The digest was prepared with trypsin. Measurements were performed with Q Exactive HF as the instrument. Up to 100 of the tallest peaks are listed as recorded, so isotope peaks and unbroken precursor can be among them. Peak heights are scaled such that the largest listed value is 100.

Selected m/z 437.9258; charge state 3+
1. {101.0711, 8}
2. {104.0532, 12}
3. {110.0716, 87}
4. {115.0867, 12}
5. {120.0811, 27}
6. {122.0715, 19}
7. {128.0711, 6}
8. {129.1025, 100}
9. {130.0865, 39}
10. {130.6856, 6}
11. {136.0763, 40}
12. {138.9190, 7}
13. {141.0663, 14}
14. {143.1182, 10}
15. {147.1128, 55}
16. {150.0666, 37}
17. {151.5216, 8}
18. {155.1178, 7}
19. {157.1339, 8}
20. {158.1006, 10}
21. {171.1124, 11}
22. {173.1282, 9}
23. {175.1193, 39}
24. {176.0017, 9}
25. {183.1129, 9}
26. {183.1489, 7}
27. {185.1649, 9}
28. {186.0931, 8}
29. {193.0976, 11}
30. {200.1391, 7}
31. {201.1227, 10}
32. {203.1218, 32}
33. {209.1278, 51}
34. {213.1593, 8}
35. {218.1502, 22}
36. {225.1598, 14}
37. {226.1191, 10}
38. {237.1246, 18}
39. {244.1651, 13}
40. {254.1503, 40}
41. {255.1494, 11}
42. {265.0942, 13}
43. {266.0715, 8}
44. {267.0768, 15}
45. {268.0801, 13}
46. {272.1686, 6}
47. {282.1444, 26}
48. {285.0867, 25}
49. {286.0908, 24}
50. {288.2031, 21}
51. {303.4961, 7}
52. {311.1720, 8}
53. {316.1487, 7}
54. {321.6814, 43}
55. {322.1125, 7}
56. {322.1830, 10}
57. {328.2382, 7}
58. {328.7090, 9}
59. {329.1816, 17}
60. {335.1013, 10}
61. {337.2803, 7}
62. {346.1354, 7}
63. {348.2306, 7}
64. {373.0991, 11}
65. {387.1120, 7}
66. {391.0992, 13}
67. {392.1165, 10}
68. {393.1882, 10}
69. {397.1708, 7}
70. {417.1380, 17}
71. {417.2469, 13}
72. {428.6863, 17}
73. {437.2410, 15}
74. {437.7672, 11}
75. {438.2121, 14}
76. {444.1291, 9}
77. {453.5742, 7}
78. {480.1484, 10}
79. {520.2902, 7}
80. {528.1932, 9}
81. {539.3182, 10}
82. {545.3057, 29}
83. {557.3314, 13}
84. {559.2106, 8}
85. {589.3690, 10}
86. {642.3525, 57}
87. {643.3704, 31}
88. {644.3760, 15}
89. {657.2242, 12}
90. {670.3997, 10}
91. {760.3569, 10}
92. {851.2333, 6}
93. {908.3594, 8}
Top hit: KLVESLPQEIR 99%
Modified residues: none; Formula: C58H102N16O18; Calculated monoisotopic mass: 1310.7558 Da; Mass error: -0.2 ppm; Cleavages seen: 6 of 10; Observed mass: 1310.756 Da; Order not fixed by the main ion series: K1-S5
Peaks accounted for: y1 at 175.12, y2 at 288.20, y3 at 417.25, y3 2+ at 209.13, y4 at 545.31, y5 at 642.35, y5 2+ at 321.68, b5 at 557.33, b2-NH3 at 225.16, b5-H2O at 539.32, imm. Q at 101.07, y5 2+ 13C at 322.18